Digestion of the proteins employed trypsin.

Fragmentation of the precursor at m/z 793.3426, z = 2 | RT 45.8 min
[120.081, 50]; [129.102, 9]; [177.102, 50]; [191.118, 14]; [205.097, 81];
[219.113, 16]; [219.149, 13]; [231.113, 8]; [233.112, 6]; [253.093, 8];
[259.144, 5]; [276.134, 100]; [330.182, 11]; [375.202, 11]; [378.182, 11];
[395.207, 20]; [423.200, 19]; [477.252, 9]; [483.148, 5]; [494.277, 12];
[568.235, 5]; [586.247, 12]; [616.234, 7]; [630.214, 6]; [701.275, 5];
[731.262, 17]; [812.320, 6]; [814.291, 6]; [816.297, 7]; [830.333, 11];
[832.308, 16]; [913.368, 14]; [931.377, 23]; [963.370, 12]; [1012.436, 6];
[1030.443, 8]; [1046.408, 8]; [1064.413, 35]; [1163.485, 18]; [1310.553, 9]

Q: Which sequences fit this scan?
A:
1. GFAFVTFDDHDTVD (0.99)

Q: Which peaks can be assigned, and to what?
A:
m/z 233.112: y2
m/z 586.247: y5
m/z 701.275: y6
m/z 816.297: y7
m/z 963.370: y8
m/z 1064.413: y9
m/z 1163.485: y10
m/z 1310.553: y11
m/z 205.097: b2
m/z 276.134: b3
m/z 423.200: b4
m/z 568.235: y5-H2O
m/z 1046.408: y9-H2O
m/z 177.102: a2
m/z 395.207: a4
m/z 191.118: internal-FA-CO
m/z 219.113: internal-FA
m/z 253.093: internal-DH
m/z 483.148: internal-DDHD
m/z 120.081: F immonium

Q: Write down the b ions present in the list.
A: b2, b3 and b4.

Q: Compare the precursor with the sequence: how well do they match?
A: Error -1.6 ppm vs. calculated m/z 793.3439.